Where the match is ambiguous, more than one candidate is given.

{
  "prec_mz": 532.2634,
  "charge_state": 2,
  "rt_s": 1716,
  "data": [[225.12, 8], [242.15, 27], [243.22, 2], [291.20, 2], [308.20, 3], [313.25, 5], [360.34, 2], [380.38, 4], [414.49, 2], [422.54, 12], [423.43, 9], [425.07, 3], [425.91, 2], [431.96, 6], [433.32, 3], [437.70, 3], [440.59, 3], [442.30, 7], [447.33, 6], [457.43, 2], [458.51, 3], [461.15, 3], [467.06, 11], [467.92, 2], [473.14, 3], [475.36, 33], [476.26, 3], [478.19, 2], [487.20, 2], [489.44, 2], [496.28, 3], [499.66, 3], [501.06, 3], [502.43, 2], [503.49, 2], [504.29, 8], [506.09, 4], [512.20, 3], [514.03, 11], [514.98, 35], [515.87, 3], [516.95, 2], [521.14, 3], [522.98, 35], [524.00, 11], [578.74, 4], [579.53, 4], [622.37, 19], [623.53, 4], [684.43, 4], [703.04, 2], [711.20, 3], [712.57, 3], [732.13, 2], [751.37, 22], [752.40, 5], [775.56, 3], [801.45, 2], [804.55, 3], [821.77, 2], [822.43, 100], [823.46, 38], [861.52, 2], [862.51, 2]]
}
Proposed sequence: LQAEFDNAR
Match confidence: 0.98
PTMs: none | Formula: C45H70N14O16 | Calculated mass: 1062.5094 Da | Mass error: +2.7 ppm | Backbone bonds with an ion: 5 of 8 | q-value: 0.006 | Measured neutral mass: 1062.512 Da | Order taken from the database: L1-Q2, N7-R9
Ion assignments:
m/z 225.12: b2-NH3
m/z 242.15: b2
m/z 313.25: b3
m/z 360.34: y3
m/z 442.30: b4
m/z 467.06: y8-H2O++
m/z 475.36: y4
m/z 476.26: y4 isotope
m/z 522.98: parent-H2O++
m/z 622.37: y5
m/z 623.53: y5 isotope
m/z 751.37: y6
m/z 752.40: y6 isotope
m/z 801.45: b7-NH3
m/z 822.43: y7
m/z 823.46: y7 isotope

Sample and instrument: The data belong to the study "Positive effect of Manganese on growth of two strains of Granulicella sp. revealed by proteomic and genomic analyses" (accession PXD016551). The sample analysed here came from Granulicella sp. Sample conditions: strain: 5B5; genome: CP046444; material: cells (cytosolic protein extract); time: day 4 of growth; medium: PSYL5 medium. The protease used was trypsin. Which instrument and fragmentation? LTQ Orbitrap Velos and CID. Fragment masses are of low resolution, good to about 0.5 m/z.